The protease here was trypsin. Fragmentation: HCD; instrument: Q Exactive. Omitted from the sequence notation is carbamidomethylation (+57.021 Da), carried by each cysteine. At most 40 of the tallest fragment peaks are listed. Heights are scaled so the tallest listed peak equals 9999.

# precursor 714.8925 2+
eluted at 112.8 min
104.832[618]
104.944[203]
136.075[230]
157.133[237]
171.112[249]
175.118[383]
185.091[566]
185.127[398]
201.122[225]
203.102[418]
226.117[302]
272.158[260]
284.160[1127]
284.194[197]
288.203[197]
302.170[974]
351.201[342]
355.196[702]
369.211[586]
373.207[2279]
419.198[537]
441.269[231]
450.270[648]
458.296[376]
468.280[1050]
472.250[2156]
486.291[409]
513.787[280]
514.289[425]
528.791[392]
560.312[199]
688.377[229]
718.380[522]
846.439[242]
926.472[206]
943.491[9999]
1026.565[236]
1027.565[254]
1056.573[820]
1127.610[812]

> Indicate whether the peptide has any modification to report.
Nope.

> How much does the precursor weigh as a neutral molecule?
1427.770 Da, obtained as 2 × (m/z − 1.00728).

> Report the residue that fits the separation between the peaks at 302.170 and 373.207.
The residue matching the gap of 71.037 is alanine (A), residue mass 71.037.

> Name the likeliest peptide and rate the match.
TTVALPQGTGQTVR
Probability correct: 99%
Lower-ranked matches: none close

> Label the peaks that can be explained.
y9 943.491; b4 373.207; y9 2+ 472.250; b3-H2O 284.160; b5-H2O 468.280; b3 302.170; y10 1056.573; y11 1127.610; b4-H2O 355.196; b2-H2O 185.091; y7 718.380; b2 203.102; b5 486.291; int(AL) 185.127; y10 2+ 528.791; y1 175.118; a5 458.296; int(PQ) 226.117; int(TVA) 272.158; int(VA) 171.112; y8 846.439; int(AL-CO) 157.133; int(TV) 201.122; y9-NH3 926.472; y5 560.312; int(VAL) 284.194

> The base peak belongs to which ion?
The m/z 943.491 peak is y9, meaning the last 9 residues (PQGTGQTVR), charge 1+.